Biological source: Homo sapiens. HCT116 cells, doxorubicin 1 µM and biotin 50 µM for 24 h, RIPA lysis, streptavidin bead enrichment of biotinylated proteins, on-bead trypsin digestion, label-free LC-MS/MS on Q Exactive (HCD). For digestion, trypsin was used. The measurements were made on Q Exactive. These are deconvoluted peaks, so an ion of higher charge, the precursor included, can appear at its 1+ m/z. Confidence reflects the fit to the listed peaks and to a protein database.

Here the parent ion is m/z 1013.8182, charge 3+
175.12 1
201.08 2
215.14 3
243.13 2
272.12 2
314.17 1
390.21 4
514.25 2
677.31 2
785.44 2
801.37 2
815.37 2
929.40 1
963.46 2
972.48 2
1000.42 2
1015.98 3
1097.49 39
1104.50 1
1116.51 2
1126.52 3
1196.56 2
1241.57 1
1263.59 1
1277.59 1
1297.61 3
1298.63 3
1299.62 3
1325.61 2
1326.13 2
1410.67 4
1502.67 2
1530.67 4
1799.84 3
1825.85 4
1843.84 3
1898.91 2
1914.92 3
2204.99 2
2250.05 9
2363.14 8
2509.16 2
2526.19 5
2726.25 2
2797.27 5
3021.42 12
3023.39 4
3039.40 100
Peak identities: -
Candidates: no reliable match